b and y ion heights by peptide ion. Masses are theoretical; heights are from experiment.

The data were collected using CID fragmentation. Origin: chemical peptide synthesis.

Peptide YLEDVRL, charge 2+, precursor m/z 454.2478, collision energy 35
[277.155,360] b2+
[288.203,30] y2+
[372.716,10] y6++
[387.271,140] y3+
[388.701,70] b6++
[406.197,60] b3+
[502.298,150] y4+
[521.224,60] b4+
[631.341,999] y5+
[744.425,50] y6+
[776.394,20] b6+

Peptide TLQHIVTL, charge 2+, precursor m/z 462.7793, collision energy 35
[132.102,20] y1+
[215.139,120] b2+
[233.150,619] y2+
[332.218,60] y3+
[346.708,30] b6++
[397.232,350] b7++
[445.302,200] y4+
[480.257,20] b4+
[582.361,30] y5+
[593.341,90] b5+
[692.409,999] b6+
[710.420,160] y6+
[793.457,320] b7+

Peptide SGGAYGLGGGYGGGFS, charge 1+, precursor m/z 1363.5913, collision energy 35
[587.246,32] y6+
[606.288,16] b7+
[644.267,63] y7+
[663.310,16] b8+
[701.289,143] y8+
[720.331,32] b9+
[758.310,602] y9+
[777.353,79] b10+
[871.394,190] y10+
[928.416,793] y11+
[940.416,317] b11+
[997.437,111] b12+
[1054.459,111] b13+
[1091.479,619] y12+
[1111.480,159] b14+
[1162.516,111] y13+
[1219.538,238] y14+
[1258.549,999] b15+
[1276.559,32] y15+

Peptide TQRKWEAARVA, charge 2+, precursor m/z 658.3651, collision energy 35
[230.114,50] b2+
[345.224,30] y3+
[350.698,20] b5++
[386.215,140] b3+
[416.262,90] y4+
[450.738,30] b7++
[465.761,10] y8++
[486.257,90] b8++
[487.299,629] y5+
[514.310,80] b4+
[543.812,260] y9++
[564.307,999] b9++
[607.841,60] y10++
[613.841,230] b10++
[616.341,170] y6+
[700.389,60] b5+
[802.421,340] y7+
[829.432,539] b6+
[900.469,80] b7+
[930.516,460] y8+
[971.506,80] b8+

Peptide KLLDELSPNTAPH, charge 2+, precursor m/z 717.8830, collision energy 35
[242.186,10] b2+
[253.130,330] y2+
[324.167,40] y3+
[355.270,30] b3+
[425.214,30] y4+
[470.297,190] b4+
[539.257,20] y5+
[556.303,20] b10++
[591.822,20] b11++
[599.340,70] b5+
[636.310,390] y6+
[640.348,20] b12++
[653.836,20] y12++
[712.424,30] b6+
[723.342,30] y7+
[799.456,290] b7+
[836.426,150] y8+
[896.509,10] b8+
[965.469,240] y9+
[1010.552,50] b9+
[1080.496,130] y10+
[1111.599,90] b10+
[1182.636,999] b11+
[1193.580,130] y11+
[1279.689,30] b12+
[1306.664,100] y12+

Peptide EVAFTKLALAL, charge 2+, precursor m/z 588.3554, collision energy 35
[203.139,223] y2+
[229.118,118] b2+
[300.155,79] b3+
[314.723,26] y6++
[316.223,118] y3+
[338.687,13] b6++
[387.260,79] y4+
[395.229,26] b7++
[430.747,105] b8++
[438.781,66] y8++
[447.224,105] b4+
[474.300,237] y9++
[487.289,552] b9++
[500.344,289] y5+
[522.808,999] b10++
[523.834,197] y10++
[548.271,158] b5+
[628.439,184] y6+
[676.366,53] b6+
[729.487,539] y7+
[789.451,66] b7+
[860.488,263] b8+
[876.555,276] y8+
[947.592,447] y9+
[973.572,342] b9+
[1044.609,171] b10+
[1046.661,105] y10+

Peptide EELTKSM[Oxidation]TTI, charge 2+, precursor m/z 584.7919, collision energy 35
[233.150,366] y2+
[259.092,200] b2+
[301.163,33] b5++
[334.197,200] y3+
[372.177,133] b3+
[455.749,999] y8++
[473.224,133] b4+
[481.233,67] y4+
[519.245,400] b9++
[520.271,200] y9++
[568.265,533] y5+
[601.319,67] b5+
[696.360,799] y6+
[797.407,932] y7+
[835.387,100] b7+
[910.491,533] y8+
[936.434,133] b8+
[1037.482,67] b9+

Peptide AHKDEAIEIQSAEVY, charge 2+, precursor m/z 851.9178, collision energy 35
[281.150,20] y2+
[337.198,10] b3+
[383.198,30] b7++
[410.192,20] y3+
[452.225,50] b4+
[481.229,30] y4+
[504.261,20] b9++
[568.261,50] y5+
[581.268,100] b5+
[611.807,20] b11++
[647.325,80] b12++
[652.305,400] b6+
[696.320,160] y6+
[711.847,480] b13++
[747.870,120] y13++
[761.381,999] b14++
[765.389,400] b7+
[809.404,110] y7+
[816.399,90] y14++
[894.432,210] b8+
[938.447,60] y8+
[1007.516,290] b9+
[1051.531,20] y9+
[1122.568,10] y10+
[1135.574,160] b10+
[1222.606,40] b11+
[1293.643,70] b12+
[1422.686,40] b13+
[1494.732,40] y13+

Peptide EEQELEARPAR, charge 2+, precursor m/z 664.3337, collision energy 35
[246.156,31] y2+
[259.092,31] b2+
[285.677,250] y5++
[343.209,562] y3+
[387.151,62] b3+
[406.741,312] y7++
[471.262,31] y8++
[499.310,156] y4+
[516.194,94] b4+
[535.291,624] y9++
[570.347,937] y5+
[577.278,62] b10++
[599.812,999] y10++
[629.278,156] b5+
[699.390,94] y6+
[758.320,156] b6+
[812.474,125] y7+
[941.516,94] y8+
[985.458,375] b8+
[1153.548,281] b10+